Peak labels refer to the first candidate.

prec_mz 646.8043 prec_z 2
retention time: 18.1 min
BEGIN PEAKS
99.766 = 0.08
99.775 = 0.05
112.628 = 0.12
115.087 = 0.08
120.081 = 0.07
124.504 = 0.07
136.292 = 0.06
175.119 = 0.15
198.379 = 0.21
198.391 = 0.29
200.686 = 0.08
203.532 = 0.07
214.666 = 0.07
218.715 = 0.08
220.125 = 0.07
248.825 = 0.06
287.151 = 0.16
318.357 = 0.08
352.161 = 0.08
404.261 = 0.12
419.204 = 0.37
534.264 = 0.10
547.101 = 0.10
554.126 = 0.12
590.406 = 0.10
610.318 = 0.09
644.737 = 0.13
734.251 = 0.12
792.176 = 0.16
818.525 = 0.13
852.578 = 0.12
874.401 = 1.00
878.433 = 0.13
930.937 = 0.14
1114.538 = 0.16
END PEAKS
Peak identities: 120.081 (F immonium), 175.119 (y1+), 287.151 (b2-NH3+), 419.204 (b3+), 534.264 (y5+), 874.401 (y8+)
Interpretation: FRDPNENTGSR
Match probability: 90%
Runners-up: nothing close
Elemental formula: C52H81N19O20; Bonds covered: 3 of 10; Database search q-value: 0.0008; Neutral mass: 1291.594 Da; Residues the ladder does not order: F1-D3, P4-E6, N7-S10

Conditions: Origin (species): Schistosoma mansoni. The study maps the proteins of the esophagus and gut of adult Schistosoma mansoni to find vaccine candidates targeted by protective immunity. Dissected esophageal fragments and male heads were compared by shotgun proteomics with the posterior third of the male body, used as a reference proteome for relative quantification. Sample conditions: material: esophageal fragment; time: adult, 45 days after mouse infection. The proteins underwent trypsin digestion.